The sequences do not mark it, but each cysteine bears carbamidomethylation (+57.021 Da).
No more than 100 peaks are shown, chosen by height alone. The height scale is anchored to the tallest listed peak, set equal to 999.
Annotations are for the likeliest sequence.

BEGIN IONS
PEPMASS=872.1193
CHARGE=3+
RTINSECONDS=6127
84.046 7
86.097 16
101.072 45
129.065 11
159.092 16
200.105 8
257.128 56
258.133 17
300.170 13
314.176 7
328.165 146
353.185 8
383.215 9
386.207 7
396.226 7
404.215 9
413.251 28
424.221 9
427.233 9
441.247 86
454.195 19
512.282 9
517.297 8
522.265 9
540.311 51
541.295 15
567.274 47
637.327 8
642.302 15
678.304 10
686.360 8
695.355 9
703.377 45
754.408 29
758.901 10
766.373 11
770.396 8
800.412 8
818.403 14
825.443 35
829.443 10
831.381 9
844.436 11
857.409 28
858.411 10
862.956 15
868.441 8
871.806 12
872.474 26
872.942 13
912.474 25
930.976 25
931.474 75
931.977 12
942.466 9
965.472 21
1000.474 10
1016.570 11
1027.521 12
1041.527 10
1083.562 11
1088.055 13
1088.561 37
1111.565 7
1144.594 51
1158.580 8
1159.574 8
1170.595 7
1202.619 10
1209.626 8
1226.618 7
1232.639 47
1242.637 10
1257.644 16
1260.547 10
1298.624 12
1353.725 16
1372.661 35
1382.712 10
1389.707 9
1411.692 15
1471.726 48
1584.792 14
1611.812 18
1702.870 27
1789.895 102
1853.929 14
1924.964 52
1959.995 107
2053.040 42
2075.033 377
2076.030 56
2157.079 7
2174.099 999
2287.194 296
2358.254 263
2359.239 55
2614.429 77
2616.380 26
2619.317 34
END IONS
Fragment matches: 404.215 is y3, 517.297 is y4, 703.377 is y5, 818.403 is y6, 965.472 is y7, 1232.639 is y10, 758.901 is y12 2+, 1702.870 is y13, 1789.895 is y14, 930.976 is y15 2+, 1959.995 is y16, 2075.033 is y17, 2174.099 is y18, 2287.194 is y19, 2358.254 is y20, 129.065 is b2, 257.128 is b3, 328.165 is b4, 441.247 is b5, 540.311 is b6, 754.408 is b8, 825.443 is b9, 912.474 is b10, 1226.618 is b12, 1382.712 is b13, 386.207 is y3-H2O, 686.360 is y5-NH3, 2157.079 is y18-NH3, 1170.595 is y20-H2O 2+, 424.221 is b5-NH3, 637.327 is b7-H2O, 101.072 is a2, 413.251 is a5, 200.105 is AQ internal, 300.170 is WL internal, 84.046 is imm. E-H2O, 86.097 is imm. L/I, 159.092 is imm. W, 258.133 is b3 13C, 2076.030 is y17 13C, 2359.239 is y20 13C
Assignment: GAQAIVDVASWQRPAVFDWLQEK
Confidence in the match: very high
Could also be: n/a
Modifications: none | Explained intensity: 74% | Source protein: Phosphoribosylformylglycinamidine cyclo-ligase (purM, C3K102) | Taxon: Pseudomonas fluorescens | Observed mass: 2613.336 Da | Residues the ladder does not order: G1-A2, P14-V16, Q21-K23

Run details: Species sampled: Pseudomonas fluorescens. Cultures grown 24 h in BHI broth, pelleted; whole-cell lysates urea-denatured, cysteines alkylated with iodoacetamide, trypsin digested; nanoLC-MS/MS on TripleTOF 6600 with information-dependent acquisition, ProteinPilot search against UniProt P. fluorescens. Sample conditions: material: cells; medium: BHI broth; time: 24 h growth; extract: whole-cell lysate, tryptic digest. The protease here was trypsin. Spectra from TripleTOF 6600.